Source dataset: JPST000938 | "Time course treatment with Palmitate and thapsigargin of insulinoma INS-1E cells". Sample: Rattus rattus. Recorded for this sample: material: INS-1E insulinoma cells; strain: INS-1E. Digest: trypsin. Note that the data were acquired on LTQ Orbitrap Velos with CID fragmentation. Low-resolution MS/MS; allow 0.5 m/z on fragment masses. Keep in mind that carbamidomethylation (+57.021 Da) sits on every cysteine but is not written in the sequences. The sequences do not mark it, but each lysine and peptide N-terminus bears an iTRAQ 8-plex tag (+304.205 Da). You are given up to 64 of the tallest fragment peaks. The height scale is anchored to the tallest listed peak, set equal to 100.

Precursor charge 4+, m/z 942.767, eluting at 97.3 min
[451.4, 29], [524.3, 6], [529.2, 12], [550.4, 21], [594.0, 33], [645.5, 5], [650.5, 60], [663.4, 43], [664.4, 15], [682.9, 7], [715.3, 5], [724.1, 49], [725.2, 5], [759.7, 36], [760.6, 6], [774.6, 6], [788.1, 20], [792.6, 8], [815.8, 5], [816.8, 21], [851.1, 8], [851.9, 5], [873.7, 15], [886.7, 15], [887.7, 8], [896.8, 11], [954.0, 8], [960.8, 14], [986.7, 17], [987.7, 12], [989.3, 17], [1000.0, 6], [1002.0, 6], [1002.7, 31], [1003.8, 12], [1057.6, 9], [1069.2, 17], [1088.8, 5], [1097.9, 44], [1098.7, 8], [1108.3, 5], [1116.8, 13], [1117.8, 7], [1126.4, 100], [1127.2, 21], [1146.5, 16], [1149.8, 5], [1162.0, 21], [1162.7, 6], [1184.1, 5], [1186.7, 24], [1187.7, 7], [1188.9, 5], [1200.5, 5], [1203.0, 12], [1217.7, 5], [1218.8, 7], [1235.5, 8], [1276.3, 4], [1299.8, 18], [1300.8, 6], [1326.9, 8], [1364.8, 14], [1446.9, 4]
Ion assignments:
451.4: y1 +K
550.4: y2 +V
792.6: y4 +EI
1002.7: y6 +PL
1116.8: y7 +N
1217.7: y8 +T
1364.8: y9 +F
682.9: y9++
954.0: y15++
1069.2: y17++ +CA
1097.9: y18++ +G
1126.4: y19++ +G
1162.0: y20++ +A
873.7: b6
986.7: b7 +L
1057.6: b8 +A
1186.7: b9 +E
594.0: b9++
1299.8: b10 +I
650.5: b10++
1446.9: b11 +F
724.1: b11++
759.7: b12++ +A
788.1: b13++ +G
960.8: b17++
1146.5: b21++
1203.0: b22++ +I
1276.3: b23++ +F
1326.9: b24++ +T
774.6: y4-H2O
1088.8: y18-H2O++
663.4: b4 or y3
896.8: b15++ or y13++
989.3: y16++ or b18++
987.7: b7 13C
1003.8: y6 13C
1117.8: y7 13C
1187.7: b9 13C
1300.8: b10 13C
Leading candidate: DGSVPLLAEIFAGGCAGGSQVIFTNPLEIVK (confidence 0.99)
Mods: only the fixed ones | Elemental formula: C156[13C]14H275N41[15N]2O50S | Explained intensity: 79% | Bonds covered: 19 of 30 | Observed mass: 3767.039 Da | Residues whose order the peaks leave open: D1-L6, C15-A16, G18-V21, P26-L27, E28-I29